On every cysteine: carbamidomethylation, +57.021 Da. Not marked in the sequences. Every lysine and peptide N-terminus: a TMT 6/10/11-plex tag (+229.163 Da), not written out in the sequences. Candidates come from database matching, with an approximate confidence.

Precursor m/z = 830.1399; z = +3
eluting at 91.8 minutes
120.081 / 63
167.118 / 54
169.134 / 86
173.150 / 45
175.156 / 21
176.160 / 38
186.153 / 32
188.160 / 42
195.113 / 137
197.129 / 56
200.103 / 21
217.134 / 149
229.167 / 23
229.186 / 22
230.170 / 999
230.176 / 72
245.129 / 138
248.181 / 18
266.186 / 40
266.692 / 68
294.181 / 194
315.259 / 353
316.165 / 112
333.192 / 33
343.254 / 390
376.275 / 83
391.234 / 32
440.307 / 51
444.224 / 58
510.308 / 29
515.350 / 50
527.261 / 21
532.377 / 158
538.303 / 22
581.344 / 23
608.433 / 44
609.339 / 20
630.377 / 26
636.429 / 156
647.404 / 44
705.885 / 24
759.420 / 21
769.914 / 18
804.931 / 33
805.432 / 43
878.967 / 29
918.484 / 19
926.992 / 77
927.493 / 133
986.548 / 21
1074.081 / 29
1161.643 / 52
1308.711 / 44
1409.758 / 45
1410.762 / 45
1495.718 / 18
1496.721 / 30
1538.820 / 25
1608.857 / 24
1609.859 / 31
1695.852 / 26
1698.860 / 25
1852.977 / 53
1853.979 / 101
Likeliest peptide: LPPVPFAQTFGTNLEDRK
Match confidence: 99%
Other possibilities: none close
Mods: only the fixed ones
Molecular formula: C109[13C]8H184N26[15N]2O31
Mass error: +3.5 ppm
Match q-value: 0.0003
Taxon: Mus musculus
Neutral mass: 2487.398 Da
Order not shown by the fragments: P3-V4, P5-F6, A7-Q8, G11-E15
Peak assignments:
120.081: imm. F
230.170: tag ion
266.692: y2^2
294.181: internal PPV
315.259: a1
316.165: internal PFA
343.254: b1
376.275: y1
391.234: internal PPVP
440.307: b2
444.224: internal PFAQ
515.350: y2-NH3
532.377: y2
538.303: internal PPVPF
608.433: a4
609.339: internal PPVPFA
630.377: y3-NH3
636.429: b4
647.404: y3
759.420: y4-NH3
804.931: y12^2
805.432: y12^2+i
918.484: y14-NH3^2
926.992: y14^2
927.493: y14^2+i
986.548: y6-NH3
1161.643: y8
1308.711: y9
1409.758: y10
1410.762: y10+i
1608.857: y12
1609.859: y12+i
1852.977: y14
1853.979: y14+i

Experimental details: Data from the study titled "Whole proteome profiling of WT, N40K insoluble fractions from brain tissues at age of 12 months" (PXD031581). Sample from Mus musculus. Sample details: run type: fraction series; material: hippocampus; time: 12 months of age; extract: RIPA-insoluble fraction (8 M urea, 2% SDS); tmt mix: wild type and N40K transgenic; fraction: 32. For digestion, trypsin was used. MS instrument: Q Exactive HF | fragmentation: HCD.